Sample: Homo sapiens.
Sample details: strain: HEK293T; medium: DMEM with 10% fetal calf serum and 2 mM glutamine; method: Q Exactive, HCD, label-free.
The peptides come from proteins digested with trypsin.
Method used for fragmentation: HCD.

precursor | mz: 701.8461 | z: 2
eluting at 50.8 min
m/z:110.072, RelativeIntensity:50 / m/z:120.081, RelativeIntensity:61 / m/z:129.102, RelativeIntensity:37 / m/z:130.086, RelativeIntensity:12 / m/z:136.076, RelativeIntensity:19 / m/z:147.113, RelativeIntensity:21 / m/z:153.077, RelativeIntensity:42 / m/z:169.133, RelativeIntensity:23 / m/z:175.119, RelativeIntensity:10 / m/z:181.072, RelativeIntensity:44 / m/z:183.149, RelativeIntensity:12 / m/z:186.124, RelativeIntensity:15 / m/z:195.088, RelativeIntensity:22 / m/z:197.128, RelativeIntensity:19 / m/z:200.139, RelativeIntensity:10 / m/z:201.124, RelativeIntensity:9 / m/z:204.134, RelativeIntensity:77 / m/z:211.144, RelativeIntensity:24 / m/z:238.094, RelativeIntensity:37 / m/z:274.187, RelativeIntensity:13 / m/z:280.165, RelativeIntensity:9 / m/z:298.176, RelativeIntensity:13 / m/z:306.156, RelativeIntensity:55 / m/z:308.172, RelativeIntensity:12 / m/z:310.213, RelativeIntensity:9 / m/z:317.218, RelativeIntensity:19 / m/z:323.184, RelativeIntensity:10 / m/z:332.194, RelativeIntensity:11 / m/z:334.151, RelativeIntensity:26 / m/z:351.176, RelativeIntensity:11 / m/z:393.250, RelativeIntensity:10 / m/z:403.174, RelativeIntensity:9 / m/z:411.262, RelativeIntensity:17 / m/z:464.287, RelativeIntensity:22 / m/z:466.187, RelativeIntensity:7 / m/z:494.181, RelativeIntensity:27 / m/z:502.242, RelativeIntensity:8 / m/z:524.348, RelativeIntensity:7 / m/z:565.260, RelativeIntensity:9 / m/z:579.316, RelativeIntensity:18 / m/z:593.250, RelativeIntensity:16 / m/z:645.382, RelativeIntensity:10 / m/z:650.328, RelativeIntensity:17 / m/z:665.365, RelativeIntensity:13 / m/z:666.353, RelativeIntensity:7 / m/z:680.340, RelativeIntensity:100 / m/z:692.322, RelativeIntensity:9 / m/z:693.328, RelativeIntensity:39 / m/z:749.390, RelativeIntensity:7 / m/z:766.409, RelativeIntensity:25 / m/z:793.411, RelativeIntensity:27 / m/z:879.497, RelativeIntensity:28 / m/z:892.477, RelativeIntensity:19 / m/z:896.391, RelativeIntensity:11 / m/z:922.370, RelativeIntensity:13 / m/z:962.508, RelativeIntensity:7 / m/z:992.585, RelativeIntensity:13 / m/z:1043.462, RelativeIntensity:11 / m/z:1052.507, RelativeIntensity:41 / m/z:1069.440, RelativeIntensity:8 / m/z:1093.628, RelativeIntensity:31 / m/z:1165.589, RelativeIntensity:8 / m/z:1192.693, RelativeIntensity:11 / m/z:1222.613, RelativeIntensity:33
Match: [Carbamyl]-HGIC[Carbamidomethyl]VVDDFLGK (prob. 0.99)
Chemical formula: C61H95N17O19S
Monoisotopic mass: 1401.6711 Da
Error: +4.7 ppm
From protein: Egl nine homolog 1 (EGLN1, Q9GZT9)
Position in protein: 205-216
Species: Homo sapiens
Order not fixed by the main ion series: V6-D7
Peak identities:
110.072 immonium H
120.081 immonium F
129.102 y1-18
130.086 y1-17
147.113 y1
153.077 a1
181.072 b1
186.124 y2-18
204.134 y2
238.094 b2
317.218 y3
323.184 a3
351.176 b3
464.287 y4
579.316 y5
693.328 precursor-17^2+
793.411 y7
892.477 y8
1052.507 y9
1165.589 y10
1222.613 y11